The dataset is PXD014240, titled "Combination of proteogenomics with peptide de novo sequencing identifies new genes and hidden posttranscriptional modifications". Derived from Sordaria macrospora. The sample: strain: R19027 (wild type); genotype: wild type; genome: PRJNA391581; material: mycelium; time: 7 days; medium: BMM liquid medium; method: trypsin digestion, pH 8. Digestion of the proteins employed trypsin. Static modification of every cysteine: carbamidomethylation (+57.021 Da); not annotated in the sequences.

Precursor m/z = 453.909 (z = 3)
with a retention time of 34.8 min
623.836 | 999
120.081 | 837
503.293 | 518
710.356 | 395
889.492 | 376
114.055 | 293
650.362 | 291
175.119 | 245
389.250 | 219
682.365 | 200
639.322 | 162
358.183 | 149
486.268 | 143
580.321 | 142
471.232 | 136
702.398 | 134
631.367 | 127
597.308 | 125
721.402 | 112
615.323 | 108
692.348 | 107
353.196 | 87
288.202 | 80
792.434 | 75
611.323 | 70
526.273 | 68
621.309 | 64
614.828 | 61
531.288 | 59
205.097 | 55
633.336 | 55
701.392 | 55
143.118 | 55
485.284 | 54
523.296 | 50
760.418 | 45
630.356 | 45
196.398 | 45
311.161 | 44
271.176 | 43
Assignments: 623.836 (y11++), 120.081 (imm. F), 503.293 (y4), 710.356 (b7), 889.492 (y8), 114.055 (b1), 650.362 (y5), 175.119 (y1), 389.250 (y3), 682.365 (a7), 639.322 (b6), 358.183 (int. SNR), 486.268 (y4-NH3), 580.321 (y10++), 471.232 (b4), 721.402 (y6), 615.323 (y11-NH3++), 692.348 (b7-H2O), 288.202 (y2), 792.434 (y7), 611.323 (a6), 621.309 (b6-H2O), 614.828 (y11-H2O++), 633.336 (y5-NH3), 485.284 (y4-H2O), 523.296 (y9++), 311.161 (b6-H2O++), 271.176 (y2-NH3)
Peptide candidates:
- (+42.01)-ASNRPAAFNTLR	0.99
Chemical formula: C58H94N20O18
Intensity explained: 87%
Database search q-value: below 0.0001
Source protein: Protein kinase domain-containing protein (SMACR_04408, A0A8S8ZN98)
Organism: Sordaria macrospora
Neutral mass: 1358.705 Da
Order not fixed by the main ion series: none